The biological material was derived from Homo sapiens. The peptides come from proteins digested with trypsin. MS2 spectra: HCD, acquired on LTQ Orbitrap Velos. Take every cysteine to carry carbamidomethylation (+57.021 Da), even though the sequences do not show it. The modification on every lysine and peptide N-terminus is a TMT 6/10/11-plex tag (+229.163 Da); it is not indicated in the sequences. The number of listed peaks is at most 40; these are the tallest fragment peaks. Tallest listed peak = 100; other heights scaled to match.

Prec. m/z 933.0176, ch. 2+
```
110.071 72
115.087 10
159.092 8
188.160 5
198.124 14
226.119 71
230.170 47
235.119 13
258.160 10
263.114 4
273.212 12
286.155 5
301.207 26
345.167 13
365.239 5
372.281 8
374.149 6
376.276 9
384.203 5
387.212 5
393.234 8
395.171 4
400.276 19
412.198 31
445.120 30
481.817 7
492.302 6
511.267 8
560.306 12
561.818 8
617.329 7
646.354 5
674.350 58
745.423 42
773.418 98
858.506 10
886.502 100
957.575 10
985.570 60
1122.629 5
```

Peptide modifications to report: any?
No reportable modification.

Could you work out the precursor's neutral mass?
It is 1864.021 Da, since (m/z − 1.00728) × 2 gives that value.

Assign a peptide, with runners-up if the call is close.
AVCGGVLVHPQWVLT (confidence 99%)

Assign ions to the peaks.
b7: 886.502
b6: 773.418
imm. H: 110.071
PQ internal: 226.119
b8: 985.570
b5: 674.350
cleaved tag: 230.170
a6: 745.423
PQW internal: 412.198
b1: 301.207
b2: 400.276
PQ-CO internal: 198.124
HP internal: 235.119
a1: 273.212
b3: 560.306
WV-CO internal: 258.160
a7: 858.506
a8: 957.575
PQWV internal: 511.267
a2: 372.281
imm. W: 159.092
b9 2+: 561.818
b4: 617.329
VCGG internal: 374.149
WV internal: 286.155
y5: 646.354
b9: 1122.629

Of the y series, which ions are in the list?
y5.